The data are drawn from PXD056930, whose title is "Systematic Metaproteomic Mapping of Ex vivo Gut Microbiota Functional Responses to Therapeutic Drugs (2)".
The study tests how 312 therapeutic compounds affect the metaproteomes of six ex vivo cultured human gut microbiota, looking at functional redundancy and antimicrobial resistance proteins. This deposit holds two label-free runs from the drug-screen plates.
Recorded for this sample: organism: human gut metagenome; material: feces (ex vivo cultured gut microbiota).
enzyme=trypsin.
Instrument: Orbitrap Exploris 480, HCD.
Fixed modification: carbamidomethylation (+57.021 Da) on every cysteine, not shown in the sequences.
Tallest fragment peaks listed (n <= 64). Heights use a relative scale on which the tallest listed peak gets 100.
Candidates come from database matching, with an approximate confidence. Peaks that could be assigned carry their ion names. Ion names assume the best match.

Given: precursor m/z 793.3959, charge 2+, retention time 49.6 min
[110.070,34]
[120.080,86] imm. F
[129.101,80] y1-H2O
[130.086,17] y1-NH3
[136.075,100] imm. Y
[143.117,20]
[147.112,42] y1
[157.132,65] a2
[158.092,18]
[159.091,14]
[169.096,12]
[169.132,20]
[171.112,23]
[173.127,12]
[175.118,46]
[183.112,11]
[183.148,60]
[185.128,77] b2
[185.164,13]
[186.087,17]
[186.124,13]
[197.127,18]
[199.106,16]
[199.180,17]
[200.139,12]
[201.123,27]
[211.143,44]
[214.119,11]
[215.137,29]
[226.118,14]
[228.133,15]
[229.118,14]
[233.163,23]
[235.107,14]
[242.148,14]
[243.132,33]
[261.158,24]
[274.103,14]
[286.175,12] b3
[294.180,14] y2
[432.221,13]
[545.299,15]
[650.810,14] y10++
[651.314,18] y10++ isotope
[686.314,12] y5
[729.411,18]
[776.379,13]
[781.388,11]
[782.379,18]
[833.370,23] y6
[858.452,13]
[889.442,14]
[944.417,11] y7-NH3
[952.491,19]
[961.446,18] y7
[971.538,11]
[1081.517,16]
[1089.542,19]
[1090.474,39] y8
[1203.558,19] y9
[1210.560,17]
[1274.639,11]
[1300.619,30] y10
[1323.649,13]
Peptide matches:
1. AITPIEQFNDYFK | 99%
Calculated monoisotopic mass: 1584.7824 Da | Error: -3.3 ppm | Precursor neutral mass: 1584.777 Da | Order taken from the database: A1-I2, N9-Y11